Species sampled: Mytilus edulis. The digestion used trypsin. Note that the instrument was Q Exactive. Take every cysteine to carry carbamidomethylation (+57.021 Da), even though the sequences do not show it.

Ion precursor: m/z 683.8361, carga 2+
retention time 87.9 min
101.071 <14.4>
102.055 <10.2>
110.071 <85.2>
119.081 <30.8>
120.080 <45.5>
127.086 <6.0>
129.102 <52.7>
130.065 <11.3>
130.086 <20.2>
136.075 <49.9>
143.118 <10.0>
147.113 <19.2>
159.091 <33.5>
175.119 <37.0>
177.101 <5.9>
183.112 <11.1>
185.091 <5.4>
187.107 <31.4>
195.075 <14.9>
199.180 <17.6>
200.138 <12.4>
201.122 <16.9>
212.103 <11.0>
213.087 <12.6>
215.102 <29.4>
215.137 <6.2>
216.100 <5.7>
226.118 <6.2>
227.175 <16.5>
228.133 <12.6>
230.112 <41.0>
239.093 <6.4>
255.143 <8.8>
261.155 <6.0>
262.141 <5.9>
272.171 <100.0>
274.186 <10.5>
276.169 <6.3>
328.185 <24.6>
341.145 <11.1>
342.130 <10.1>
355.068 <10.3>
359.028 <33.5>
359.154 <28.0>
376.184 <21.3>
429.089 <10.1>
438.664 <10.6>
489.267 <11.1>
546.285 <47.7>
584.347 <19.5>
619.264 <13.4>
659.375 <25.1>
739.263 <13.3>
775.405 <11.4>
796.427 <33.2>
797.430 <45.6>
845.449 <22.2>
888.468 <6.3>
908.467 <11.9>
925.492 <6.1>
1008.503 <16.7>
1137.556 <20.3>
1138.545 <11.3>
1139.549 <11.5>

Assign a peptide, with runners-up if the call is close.
TQEYWIGLNDK - secure, 99%

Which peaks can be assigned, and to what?
101.071 -> immonium Q | 102.055 -> immonium E | 129.102 -> y(1)-H2O | 130.086 -> y(1)-NH3 | 136.075 -> immonium Y | 147.113 -> y(1) | 159.091 -> immonium W | 212.103 -> b(2)-H2O | 213.087 -> b(2)-NH3 | 230.112 -> b(2) | 262.141 -> y(2) | 341.145 -> b(3)-H2O | 342.130 -> b(3)-NH3 | 359.154 -> b(3) | 376.184 -> y(3) | 489.267 -> y(4) | 546.285 -> y(5) | 659.375 -> y(6) | 845.449 -> y(7) | 1008.503 -> y(8) | 1137.556 -> y(9)

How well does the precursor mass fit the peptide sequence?
With a calculated m/z of 683.8355, the error comes to +0.9 ppm.

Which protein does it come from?
MRC (MEDL_36099, A0A8S3SPP1), residues 456 to 466.

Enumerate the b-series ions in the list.
b2 and b3.

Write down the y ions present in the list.
y1, y2, y3, y4, y5, y6, y7, y8 and y9.